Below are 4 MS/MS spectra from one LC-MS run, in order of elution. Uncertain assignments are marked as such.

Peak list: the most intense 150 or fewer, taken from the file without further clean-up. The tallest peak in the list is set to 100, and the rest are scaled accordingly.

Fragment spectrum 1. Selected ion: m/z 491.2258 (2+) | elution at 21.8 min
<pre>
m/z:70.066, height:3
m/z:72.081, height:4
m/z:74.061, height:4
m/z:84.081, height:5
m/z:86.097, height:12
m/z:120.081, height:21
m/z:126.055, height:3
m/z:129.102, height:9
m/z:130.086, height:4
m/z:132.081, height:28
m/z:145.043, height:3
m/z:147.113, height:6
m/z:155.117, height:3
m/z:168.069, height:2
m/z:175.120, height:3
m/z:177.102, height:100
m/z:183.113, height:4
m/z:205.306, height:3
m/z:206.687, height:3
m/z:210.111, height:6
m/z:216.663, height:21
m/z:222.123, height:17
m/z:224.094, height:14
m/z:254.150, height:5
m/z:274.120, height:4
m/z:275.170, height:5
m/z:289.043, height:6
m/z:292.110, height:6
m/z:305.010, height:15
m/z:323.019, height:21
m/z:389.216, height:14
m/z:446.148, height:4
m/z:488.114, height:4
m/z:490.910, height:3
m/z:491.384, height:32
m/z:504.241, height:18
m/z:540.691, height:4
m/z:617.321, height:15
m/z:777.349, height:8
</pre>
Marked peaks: no ion series assigned
Leading candidate: no confident match
Neutral mass: 980.437 Da

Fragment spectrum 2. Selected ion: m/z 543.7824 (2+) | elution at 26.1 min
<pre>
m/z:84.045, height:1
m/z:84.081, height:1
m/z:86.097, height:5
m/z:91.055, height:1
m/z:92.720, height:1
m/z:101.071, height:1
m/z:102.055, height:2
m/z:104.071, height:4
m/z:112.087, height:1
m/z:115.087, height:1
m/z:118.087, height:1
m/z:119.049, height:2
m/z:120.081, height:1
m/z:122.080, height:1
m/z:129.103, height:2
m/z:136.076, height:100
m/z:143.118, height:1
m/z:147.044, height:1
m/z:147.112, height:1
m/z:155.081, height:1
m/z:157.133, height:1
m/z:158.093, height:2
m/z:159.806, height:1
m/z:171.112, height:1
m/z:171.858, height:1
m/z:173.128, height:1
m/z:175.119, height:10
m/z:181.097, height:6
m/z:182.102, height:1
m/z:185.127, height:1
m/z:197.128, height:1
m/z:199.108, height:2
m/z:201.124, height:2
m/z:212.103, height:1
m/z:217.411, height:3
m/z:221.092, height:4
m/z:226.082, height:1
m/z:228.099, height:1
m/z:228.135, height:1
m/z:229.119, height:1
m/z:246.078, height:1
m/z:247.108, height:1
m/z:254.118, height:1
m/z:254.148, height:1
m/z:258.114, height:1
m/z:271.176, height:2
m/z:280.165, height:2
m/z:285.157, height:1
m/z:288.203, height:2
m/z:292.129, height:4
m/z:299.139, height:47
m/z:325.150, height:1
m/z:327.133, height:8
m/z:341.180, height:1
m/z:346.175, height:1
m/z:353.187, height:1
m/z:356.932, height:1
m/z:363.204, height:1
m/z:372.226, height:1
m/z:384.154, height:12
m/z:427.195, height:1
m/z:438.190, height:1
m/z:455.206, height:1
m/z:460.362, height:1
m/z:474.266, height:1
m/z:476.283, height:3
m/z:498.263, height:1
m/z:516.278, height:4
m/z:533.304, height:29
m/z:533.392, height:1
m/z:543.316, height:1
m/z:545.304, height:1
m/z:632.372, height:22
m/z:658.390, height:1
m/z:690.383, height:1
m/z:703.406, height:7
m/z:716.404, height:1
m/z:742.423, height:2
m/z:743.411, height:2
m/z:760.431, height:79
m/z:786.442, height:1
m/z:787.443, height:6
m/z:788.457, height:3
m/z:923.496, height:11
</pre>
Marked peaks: y1 = 175.119; y2 = 288.203; y4 = 476.283; y5 = 533.304; y6 = 632.372; y7 = 703.406; y8 = 760.431; y9 = 923.496; b2 = 327.133; b3 = 384.154; y1-NH3 = 158.093; y2-NH3 = 271.176; y3-NH3 = 372.226; y5-NH3 = 516.278; y8-H2O = 742.423; y8-NH3 = 743.411; a2 = 299.139; AV-CO internal = 143.118; AV internal = 171.112; YG internal = 221.092; GAV internal = 228.135; GAVG internal = 285.157; YGA internal = 292.129; imm. L/I = 86.097; imm. R-NH3 = 112.087; imm. Y = 136.076
Leading candidate: YYGAVGSTLR
Posterior probability: 99%
Chemical formula: C49H75N13O15; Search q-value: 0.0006; Protein's organism: Mus musculus; Neutral mass: 1085.550 Da

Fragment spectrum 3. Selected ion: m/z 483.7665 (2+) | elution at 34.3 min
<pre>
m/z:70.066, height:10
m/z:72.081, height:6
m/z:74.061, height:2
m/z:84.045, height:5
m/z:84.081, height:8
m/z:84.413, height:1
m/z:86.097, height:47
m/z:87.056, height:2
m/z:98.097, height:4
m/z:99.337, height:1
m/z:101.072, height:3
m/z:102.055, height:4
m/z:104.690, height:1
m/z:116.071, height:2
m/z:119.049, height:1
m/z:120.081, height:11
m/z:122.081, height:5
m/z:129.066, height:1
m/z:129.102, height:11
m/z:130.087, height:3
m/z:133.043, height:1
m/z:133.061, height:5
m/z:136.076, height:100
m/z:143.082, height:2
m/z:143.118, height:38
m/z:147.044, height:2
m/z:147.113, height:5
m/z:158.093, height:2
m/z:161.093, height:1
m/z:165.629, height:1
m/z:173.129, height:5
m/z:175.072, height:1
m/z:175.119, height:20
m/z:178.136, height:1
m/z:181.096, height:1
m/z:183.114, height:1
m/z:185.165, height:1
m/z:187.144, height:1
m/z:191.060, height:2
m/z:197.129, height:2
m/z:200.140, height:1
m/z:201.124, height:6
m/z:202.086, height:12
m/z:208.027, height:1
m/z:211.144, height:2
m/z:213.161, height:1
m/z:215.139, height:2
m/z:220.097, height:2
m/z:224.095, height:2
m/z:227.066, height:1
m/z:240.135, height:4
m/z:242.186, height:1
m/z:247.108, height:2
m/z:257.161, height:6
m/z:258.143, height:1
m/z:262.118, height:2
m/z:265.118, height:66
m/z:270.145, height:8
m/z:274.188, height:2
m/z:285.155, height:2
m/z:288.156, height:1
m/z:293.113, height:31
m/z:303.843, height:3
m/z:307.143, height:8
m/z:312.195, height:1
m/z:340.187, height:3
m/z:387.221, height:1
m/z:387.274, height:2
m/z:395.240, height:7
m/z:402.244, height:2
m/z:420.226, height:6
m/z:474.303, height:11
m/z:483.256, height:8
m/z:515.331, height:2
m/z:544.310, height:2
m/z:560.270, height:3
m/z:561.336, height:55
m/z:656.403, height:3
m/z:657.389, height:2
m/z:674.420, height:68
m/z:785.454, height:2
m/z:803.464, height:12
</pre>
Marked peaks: y1 = 175.119; y2 = 274.188; y3 = 387.274; y4 = 474.303; y5 = 561.336; y6 = 674.420; y7 = 803.464; b2 = 293.113; y1-NH3 = 158.093; y2-NH3 = 257.161; y5-NH3 = 544.310; y6-H2O = 656.403; y6-NH3 = 657.389; y7-H2O = 785.454; a2 = 265.118; IS-CO internal = 173.129; SS internal = 175.072; IS-H2O internal = 183.114; LV-CO internal = 185.165; IS internal = 201.124; LV internal = 213.161; ISS-H2O internal = 270.145; ISS internal = 288.156; SSLV internal = 387.221; imm. V = 72.081; imm. E-H2O = 84.045; imm. L/I = 86.097; imm. E = 102.055; imm. Y = 136.076
Leading candidate: YEISSLVR
Posterior probability: 99%
Chemical formula: C43H71N11O14; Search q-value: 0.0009; Protein's organism: Mus musculus; Neutral mass: 965.518 Da

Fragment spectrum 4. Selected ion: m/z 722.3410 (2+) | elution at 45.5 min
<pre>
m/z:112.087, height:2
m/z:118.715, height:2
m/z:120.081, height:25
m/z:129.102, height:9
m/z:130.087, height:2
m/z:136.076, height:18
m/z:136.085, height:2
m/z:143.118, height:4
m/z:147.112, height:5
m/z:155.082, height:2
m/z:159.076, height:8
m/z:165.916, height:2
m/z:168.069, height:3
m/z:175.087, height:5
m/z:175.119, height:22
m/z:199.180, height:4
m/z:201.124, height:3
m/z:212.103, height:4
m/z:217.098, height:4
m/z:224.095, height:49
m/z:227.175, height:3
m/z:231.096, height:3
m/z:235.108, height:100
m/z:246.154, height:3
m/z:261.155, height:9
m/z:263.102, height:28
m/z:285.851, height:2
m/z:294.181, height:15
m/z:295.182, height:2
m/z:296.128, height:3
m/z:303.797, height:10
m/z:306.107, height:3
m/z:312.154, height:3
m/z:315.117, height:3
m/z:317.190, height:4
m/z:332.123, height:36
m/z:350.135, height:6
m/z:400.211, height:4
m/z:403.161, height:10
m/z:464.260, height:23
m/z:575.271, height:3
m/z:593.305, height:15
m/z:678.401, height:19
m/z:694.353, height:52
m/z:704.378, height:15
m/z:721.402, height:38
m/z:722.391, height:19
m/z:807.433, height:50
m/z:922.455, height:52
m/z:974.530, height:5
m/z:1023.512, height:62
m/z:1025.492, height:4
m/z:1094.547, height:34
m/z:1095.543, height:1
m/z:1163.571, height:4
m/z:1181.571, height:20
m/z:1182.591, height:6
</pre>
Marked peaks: y1 = 175.119; y2 = 246.154; y3 = 317.190; y4 = 464.260; y5 = 593.305; y6 = 694.353; y7 = 807.433; y8 = 922.455; y9 = 1023.512; y10 = 1094.547; y11 = 1181.571; b2 = 263.102; b3 = 350.135; y11-H2O = 1163.571; b3-H2O = 332.123; b4-H2O = 403.161; a2 = 235.108; SA internal = 159.076; TE internal = 231.096; imm. R-NH3 = 112.087; imm. F = 120.081; y10 iso1 = 1095.543
Leading candidate: DFSATDLTEFAAR
Posterior probability: 99%
Chemical formula: C63H94N16O23; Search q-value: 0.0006; Protein's organism: Mus musculus; Neutral mass: 1442.667 Da

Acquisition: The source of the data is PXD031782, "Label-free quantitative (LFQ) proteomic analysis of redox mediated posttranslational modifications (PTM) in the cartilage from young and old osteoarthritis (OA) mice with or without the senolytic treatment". This one is from Mus musculus. The study asks whether intra-articular senolytic treatment (UBX0101, a p53/MDM2 interaction inhibitor) changes oxidative post-translational modifications (advanced glycation and lipoxidation end products) and protein abundance in knee joint cartilage of young and aged mice with surgically induced osteoarthritis. Young (10 week) and aged (19 month) male mice received anterior cruciate ligament transection and then vehicle or UBX0101 injections, and cartilage proteins were analysed by label-free proteomics. Sample details: strain: C57BL/6; material: knee joint cartilage; health: osteoarthritis (anterior cruciate ligament transection). Digest: trypsin. Instrument | Q Exactive HF.